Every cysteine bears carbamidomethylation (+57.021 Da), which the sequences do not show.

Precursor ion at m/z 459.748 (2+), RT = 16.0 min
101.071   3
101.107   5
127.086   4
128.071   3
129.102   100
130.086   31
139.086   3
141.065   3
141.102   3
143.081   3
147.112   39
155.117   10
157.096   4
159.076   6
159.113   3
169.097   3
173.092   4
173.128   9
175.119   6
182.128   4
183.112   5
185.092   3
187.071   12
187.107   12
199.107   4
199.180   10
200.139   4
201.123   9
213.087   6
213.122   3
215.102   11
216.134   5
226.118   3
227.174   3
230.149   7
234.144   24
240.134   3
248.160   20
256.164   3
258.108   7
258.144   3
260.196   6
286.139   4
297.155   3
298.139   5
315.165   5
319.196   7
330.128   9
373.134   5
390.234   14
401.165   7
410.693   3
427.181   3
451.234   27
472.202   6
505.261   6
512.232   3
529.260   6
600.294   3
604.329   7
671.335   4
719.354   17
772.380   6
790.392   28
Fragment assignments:
147.112,y1 +K
248.160,y2 +T
319.196,y3 +A
390.234,y4 +A
505.261,y5 +D
604.329,y6 +V
719.354,y7 +D
790.392,y8 +A
200.139,b2 +KA
315.165,b3 +D
529.260,b5 +VD
600.294,b6 +A
671.335,b7 +A
772.380,b8 +T
129.102,y1-H2O
130.086,y1-NH3
230.149,y2-H2O
187.107,y4-NH3^2
182.128,b2-H2O
183.112,b2-NH3
297.155,b3-H2O
298.139,b3-NH3
199.107,b4-NH3^2
512.232,b5-NH3
101.107,a1
451.234,p-NH3^2
143.081,int. AA
159.076,int. AD-CO
173.092,int. AT
187.071,int. AD
215.102,int. DV
258.108,int. DAA
286.139,int. ADV
330.128,int. DVD
401.165,int. ADVD
Top hit: KADVDAATK - high, 99%
Modifications: none
Formula: C38H67N11O15
Calculated monoisotopic mass: 917.4818 Da
Share of listed intensity explained: 74%
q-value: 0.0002
Precursor neutral mass: 917.481 Da

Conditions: Source organism: Brugia malayi. Cleavage enzyme: trypsin. Setup: Q Exactive, HCD.